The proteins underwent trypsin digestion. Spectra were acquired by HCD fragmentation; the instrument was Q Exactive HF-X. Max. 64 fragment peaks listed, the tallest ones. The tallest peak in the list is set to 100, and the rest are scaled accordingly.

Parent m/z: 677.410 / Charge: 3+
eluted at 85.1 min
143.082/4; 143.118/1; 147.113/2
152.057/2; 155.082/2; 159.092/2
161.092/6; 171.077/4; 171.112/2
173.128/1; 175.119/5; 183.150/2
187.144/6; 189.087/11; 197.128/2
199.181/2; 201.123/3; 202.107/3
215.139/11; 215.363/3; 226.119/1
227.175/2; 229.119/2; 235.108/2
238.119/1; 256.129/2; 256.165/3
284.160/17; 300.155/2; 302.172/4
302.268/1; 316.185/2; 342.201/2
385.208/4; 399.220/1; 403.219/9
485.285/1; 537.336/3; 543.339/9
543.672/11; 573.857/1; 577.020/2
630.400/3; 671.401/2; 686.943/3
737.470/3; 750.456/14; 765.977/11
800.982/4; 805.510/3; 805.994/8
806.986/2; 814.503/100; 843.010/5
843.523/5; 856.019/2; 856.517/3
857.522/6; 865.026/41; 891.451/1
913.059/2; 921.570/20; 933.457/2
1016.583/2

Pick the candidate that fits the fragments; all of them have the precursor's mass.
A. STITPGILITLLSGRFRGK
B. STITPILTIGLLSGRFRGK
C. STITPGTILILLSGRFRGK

C.

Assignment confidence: very strong, 99%
Explained peaks:
147.11 → y1
155.08 → int PG
161.09 → a2
171.08 → b2-H2O
173.13 → int LS-CO
187.14 → int TI-CO
189.09 → b2
197.13 → int TI-H2O
199.18 → int IL-CO
201.12 → int LS
215.14 → int TI
227.18 → int IL
238.12 → int TPG-H2O
256.13 → int TPG
284.16 → b3-H2O
302.17 → b3
316.19 → int TIT
385.21 → b4-H2O
403.22 → b4
573.86 → y10 2+
577.02 → y16 3+
630.40 → y11 2+
671.40 → precursor-H2O 3+
686.94 → y12 2+
737.47 → y13 2+
765.98 → y14 2+
805.99 → y15-NH3 2+
814.50 → y15 2+
856.02 → y16-H2O 2+
856.52 → y16-NH3 2+
865.03 → y16 2+
913.06 → y17-NH3 2+
921.57 → y17 2+